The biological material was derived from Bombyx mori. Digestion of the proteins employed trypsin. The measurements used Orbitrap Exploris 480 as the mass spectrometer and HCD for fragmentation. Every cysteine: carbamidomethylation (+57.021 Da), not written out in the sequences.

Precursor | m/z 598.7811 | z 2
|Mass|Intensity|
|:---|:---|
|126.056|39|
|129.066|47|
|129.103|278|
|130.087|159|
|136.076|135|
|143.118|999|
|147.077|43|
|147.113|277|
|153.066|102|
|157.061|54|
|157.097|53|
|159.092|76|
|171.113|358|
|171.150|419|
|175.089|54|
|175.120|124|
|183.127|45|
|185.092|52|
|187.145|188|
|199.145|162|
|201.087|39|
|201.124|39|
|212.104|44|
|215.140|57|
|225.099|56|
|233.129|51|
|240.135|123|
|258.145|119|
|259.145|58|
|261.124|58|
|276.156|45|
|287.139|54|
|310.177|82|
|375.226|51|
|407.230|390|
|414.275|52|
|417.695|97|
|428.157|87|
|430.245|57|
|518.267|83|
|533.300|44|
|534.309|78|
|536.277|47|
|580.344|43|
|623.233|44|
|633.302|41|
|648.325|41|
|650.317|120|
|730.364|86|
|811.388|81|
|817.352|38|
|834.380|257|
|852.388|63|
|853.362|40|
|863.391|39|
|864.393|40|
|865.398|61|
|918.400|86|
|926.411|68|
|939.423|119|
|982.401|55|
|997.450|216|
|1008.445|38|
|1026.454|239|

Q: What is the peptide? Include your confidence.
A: {"GLSSW[Oxidation]NEPYK": 0.90}

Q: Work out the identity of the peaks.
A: 147.11 = y1 +K | 310.18 = y2 +Y | 407.23 = y3 +P | 536.28 = y4 +E | 650.32 = y5 +N | 852.39 = y6 +W[Oxidation] | 939.42 = y7 +S | 1026.45 = y8 +S | 171.11 = b2 +GL | 258.15 = b3 +S | 129.10 = y1-H2O | 130.09 = y1-NH3 | 518.27 = y4-H2O | 834.38 = y6-H2O | 417.70 = y6-H2O^2+ | 1008.45 = y8-H2O | 240.14 = b3-H2O | 143.12 = a2 | 201.12 = internal LS | 233.13 = internal PY-CO | 261.12 = internal PY | 136.08 = Y immonium | 159.09 = W immonium

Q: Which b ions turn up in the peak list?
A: b2 and b3.

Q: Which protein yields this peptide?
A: GH18 domain-containing protein (100141460, A0A8R2LVZ8), residues 274 to 283 (other genes whose proteins hold it: 1).